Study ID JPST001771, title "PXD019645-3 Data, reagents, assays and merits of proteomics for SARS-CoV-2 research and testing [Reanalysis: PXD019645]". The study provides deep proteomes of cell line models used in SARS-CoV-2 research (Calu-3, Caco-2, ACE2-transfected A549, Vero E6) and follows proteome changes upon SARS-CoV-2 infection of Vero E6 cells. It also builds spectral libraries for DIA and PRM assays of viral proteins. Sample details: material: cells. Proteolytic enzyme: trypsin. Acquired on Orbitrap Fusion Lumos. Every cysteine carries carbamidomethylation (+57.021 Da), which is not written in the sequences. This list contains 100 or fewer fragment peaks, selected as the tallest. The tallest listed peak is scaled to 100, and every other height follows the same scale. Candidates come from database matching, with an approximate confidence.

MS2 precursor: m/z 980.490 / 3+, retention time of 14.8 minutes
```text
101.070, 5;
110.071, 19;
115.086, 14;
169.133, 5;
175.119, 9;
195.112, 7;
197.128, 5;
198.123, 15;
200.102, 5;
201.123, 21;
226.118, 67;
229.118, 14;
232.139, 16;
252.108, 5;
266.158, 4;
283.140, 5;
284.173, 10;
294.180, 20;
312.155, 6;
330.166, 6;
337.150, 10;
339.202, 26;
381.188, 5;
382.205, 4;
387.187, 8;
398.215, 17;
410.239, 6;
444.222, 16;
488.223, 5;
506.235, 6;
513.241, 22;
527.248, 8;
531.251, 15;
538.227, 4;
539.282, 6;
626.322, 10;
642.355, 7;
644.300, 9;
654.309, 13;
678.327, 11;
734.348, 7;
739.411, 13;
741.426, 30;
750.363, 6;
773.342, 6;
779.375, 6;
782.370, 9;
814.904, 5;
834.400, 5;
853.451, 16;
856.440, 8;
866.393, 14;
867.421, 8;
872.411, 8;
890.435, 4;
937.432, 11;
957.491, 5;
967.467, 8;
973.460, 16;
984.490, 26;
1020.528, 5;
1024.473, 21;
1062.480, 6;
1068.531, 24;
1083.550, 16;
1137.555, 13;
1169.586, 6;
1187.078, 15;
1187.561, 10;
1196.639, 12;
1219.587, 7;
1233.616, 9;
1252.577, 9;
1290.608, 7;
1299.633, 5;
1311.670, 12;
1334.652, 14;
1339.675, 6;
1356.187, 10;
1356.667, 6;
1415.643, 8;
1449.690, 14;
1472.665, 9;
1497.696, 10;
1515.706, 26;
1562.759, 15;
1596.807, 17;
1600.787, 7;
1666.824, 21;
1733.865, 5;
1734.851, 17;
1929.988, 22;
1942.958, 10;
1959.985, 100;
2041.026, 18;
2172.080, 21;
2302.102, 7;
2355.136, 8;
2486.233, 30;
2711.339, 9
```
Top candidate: VEPQLAEDQPVHGDIDLVMNLIDNHK
Posterior probability: 0.99
Modifications: none
Cleavages seen: 18 of 25
What each peak is:
284.173	y2
398.215	y3
513.241	y4
626.322	y5
739.411	y6
853.451	y7
984.490	y8
1083.550	y9
1196.639	y10
1311.670	y11
1596.807	y14
1733.865	y15
1929.988	y17
2302.102	y20
1187.078	y21(2+)
2486.233	y22
2711.339	y24
1356.187	y24(2+)
229.118	b2
1515.706	b14
814.904	b15(2+)
872.411	b16(2+)
381.188	y3-NH3
967.467	y8-NH3
2041.026	y18-NH3
1020.528	y18-H2O(2+)
2355.136	y21-H2O
750.363	b7-NH3
1497.696	b14-H2O
201.123	a2
339.202	internal PQL
410.239	internal PQLA
506.235	internal PVHGD
539.282	internal PQLAE
654.309	internal PQLAED
101.070	Q immonium
110.071	H immonium